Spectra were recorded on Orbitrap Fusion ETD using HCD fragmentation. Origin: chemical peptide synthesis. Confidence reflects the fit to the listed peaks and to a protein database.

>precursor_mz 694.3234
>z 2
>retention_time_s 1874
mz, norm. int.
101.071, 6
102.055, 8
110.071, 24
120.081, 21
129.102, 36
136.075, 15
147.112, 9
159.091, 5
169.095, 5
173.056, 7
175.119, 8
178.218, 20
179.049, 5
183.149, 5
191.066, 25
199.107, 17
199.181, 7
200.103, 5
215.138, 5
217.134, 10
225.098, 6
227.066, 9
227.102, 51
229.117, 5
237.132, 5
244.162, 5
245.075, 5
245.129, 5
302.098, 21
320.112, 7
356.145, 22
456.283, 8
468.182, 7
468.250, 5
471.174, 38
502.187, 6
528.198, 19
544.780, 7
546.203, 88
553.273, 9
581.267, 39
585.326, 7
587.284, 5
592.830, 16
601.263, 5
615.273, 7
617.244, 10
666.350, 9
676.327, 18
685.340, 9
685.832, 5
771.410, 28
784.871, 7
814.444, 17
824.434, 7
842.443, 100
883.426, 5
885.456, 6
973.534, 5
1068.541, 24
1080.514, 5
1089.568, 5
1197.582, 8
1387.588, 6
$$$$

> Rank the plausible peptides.
KVIDEWAPEEDG (confidence 99%)

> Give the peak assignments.
842.443: b7; 546.203: y5; 227.102: internal PE; 471.174: internal PEED; 771.410: b6; 191.066: y2; 1068.541: b9; 356.145: internal PEE; 302.098: y3-18; 528.198: y5-18; 814.444: a7; 199.107: internal PE-28; 617.244: y6; 227.066: internal DE-18; 456.283: b4; 102.055: imm E; 1197.582: b10; 585.326: b5; 173.056: y2-18; 320.112: y3; 824.434: b7-18; 502.187: internal DEWA; 229.117: internal ID; 245.075: internal DE; 159.091: imm W; 169.095: internal AP

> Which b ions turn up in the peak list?
b4, b5, b6, b7, b9 and b10.

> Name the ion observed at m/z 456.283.
Assignment for m/z 456.283: b4, i.e. the first 4 residues (KVID), charge 1+.